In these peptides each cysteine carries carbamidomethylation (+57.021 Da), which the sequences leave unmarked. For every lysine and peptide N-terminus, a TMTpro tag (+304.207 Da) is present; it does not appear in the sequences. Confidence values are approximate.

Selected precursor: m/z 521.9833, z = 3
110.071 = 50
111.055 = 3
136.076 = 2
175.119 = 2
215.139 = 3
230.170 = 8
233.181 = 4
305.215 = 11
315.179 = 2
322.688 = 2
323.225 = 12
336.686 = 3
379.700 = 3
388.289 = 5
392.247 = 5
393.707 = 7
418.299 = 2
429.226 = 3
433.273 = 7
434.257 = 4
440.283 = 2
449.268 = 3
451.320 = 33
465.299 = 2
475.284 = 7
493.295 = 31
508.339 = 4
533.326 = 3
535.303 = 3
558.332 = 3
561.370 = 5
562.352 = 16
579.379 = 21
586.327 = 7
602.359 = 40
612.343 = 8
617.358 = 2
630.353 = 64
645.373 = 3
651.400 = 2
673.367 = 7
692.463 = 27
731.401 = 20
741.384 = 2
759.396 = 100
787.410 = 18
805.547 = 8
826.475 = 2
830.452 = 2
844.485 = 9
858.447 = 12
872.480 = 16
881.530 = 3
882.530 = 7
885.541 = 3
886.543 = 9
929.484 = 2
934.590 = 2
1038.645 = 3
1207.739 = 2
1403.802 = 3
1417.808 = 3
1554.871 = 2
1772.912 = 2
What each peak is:
759.396	b(4)
630.353	b(3)
110.071	immonium H
602.359	a(3)
451.320	y(1)
493.295	b(2)
692.463	y(3)
579.379	y(2)
731.401	a(4)
872.480	b(5)
562.352	y(2)-NH3
305.215	cleaved tag
844.485	a(5)
805.547	y(4)
612.343	b(3)-H2O
475.284	b(2)-H2O
561.370	y(2)-H2O
392.247	b(1)
465.299	a(2)
934.590	y(5)
741.384	b(4)-H2O
Suggested sequence: STHEILQK [99%]
Modified residues: only the fixed ones
Formula: C57[13C]14H120N14[15N]4O20
Precursor mass error: +0.2 ppm
Matched intensity: 72%
Bond coverage: 7 of 7
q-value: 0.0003
Protein match: Phosphorylase b kinase regulatory subunit (Phkb, Q5RKH5)
Location: 723-730
Residues whose order the peaks leave open: none

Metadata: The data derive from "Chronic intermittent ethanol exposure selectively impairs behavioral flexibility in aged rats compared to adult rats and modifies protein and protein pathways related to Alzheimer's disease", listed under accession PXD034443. The analysed material came from Rattus norvegicus. Protein cleavage by trypsin. The instrument in this experiment was Q Exactive HF.